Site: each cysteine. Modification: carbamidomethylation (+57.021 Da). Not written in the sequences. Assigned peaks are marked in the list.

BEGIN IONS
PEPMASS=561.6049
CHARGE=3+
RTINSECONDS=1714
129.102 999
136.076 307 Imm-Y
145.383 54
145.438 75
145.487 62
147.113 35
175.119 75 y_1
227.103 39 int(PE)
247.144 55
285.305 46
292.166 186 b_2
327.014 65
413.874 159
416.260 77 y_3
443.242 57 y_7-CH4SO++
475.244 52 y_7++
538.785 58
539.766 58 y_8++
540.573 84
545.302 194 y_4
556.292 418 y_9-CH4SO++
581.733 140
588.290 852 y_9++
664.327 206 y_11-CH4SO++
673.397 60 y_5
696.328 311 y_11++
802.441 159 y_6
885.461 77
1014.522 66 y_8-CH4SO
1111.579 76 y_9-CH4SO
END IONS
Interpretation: YKTDPEM(ox)EKELQR (99%)
Mods: oxidation on M7
Formula: C71H115N19O26S
Calculated mass: 1681.7981 Da
Explained intensity: 63%
Source protein: Periplakin (PPL, O60437)
Observed mass: 1681.793 Da

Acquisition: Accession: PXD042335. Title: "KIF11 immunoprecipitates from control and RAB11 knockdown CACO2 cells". Biological source: Homo sapiens. Sample details: strain: Caco2; material: cell lysate immunoprecipitate; genotype: RAB11 knockdown; treatment: anti-KIF11 immunoprecipitation. Proteins were subjected to digestion with trypsin. For these measurements the instrument was Q Exactive HF and fragmentation was done by HCD.